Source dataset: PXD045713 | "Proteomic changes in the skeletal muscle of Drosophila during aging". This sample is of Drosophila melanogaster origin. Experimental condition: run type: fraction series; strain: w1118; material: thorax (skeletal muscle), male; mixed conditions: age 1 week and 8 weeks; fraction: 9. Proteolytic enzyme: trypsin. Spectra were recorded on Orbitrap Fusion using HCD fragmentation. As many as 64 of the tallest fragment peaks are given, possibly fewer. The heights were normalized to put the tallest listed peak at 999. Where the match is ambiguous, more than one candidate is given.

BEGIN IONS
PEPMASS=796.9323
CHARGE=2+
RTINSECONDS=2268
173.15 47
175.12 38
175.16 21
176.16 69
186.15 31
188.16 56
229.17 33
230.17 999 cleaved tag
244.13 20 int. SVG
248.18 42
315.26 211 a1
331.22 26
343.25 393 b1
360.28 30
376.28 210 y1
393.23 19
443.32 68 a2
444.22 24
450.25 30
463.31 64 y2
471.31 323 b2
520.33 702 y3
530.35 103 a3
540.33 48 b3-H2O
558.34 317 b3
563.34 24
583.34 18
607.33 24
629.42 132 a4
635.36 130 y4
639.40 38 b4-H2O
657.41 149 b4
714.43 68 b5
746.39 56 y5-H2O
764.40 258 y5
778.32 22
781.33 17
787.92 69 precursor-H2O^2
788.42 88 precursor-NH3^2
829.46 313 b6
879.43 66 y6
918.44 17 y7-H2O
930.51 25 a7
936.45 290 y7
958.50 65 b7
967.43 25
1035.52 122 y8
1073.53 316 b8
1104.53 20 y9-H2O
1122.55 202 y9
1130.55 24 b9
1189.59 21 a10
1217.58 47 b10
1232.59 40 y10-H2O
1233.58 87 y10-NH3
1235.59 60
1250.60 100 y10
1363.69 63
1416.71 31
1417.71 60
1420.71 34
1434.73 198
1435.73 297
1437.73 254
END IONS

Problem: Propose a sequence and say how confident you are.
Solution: (tmt)-LQSVGDEDGSK(tmt)
Probability correct: 0.99

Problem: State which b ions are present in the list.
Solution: b1, b2, b3, b4, b5, b6, b7, b8, b9 and b10.

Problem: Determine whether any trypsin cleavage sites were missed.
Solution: There are none.

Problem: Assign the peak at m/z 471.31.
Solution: The ion b2 accounts for m/z 471.31: the first 2 residues (LQ), charge 1+.